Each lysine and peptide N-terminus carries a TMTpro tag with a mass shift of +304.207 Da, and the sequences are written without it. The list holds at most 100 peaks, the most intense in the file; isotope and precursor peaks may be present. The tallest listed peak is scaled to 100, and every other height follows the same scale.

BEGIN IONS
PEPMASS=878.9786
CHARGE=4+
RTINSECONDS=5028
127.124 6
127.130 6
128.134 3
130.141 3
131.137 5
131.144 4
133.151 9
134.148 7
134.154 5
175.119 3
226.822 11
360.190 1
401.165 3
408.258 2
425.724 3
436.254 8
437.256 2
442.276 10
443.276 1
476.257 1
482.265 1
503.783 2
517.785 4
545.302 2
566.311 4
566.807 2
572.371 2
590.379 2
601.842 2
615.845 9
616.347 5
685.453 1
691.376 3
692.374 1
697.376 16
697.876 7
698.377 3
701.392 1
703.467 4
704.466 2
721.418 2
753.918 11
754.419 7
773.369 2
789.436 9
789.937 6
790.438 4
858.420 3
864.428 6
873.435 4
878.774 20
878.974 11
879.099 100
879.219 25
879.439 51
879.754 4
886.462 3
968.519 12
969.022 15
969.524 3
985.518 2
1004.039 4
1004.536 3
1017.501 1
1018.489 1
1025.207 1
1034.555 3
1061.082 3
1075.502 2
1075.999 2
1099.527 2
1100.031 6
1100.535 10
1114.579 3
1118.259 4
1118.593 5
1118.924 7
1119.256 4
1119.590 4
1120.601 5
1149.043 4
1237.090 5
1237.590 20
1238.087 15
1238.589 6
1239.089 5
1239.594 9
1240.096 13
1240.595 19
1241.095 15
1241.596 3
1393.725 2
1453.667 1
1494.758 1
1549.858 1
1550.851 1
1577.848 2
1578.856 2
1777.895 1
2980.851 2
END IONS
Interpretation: MREEIAPVYLAPEYKEVISEDIGPR (almost certain)
Molecular formula: C146[13C]14H256N34[15N]4O47S; Calculated mass: 3511.8882 Da; Precursor error: -0.8 ppm; Share of listed intensity explained: 37%; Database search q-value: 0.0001; Protein's organism: Bdellovibrio bacteriovorus; Stretches of unproven order: R2-E4, P12-K15, E16-V17, I18-D21, I22-P24
Fragment annotation:
175.119 y1 +R
442.276 y4 +IGP
886.462 y8
1114.579 y10 +EV
968.519 y14 2+
1004.039 y15 2+ +A
436.254 b1 +M
425.724 b4 2+ +REE
482.265 b5 2+ +I
1034.555 b6 +A
517.785 b6 2+
566.311 b7 2+ +P
615.845 b8 2+ +V
697.376 b9 2+ +Y
753.918 b10 2+ +L
789.436 b11 2+ +A
408.258 a1
878.974 precursor 4+
360.190 int(PVY)
127.124 reporter
127.130 reporter
128.134 reporter
130.141 reporter
131.137 reporter
131.144 reporter
133.151 reporter
134.148 reporter
134.154 reporter
437.256 b1 M+1
443.276 y4 M+1
616.347 b8 2+ M+1
697.876 b9 2+ M+1
698.377 b9 2+ M+2
754.419 b10 2+ M+1
789.937 b11 2+ M+1
790.438 b11 2+ M+2
879.219 precursor 4+ M+1
969.022 y14 2+ M+1
969.524 y14 2+ M+2
1004.536 y15 2+ M+1

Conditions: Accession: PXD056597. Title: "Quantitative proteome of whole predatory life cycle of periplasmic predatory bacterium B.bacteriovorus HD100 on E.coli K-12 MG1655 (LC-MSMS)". Sample from Bdellovibrio bacteriovorus HD100. Recorded for this sample: strain: HD100 and K-12 MG1655; material: cell pellet; genotype: wild type; medium: Ca/HEPES buffer. The digest was prepared with trypsin. Measurements were performed with Orbitrap Fusion Lumos as the instrument.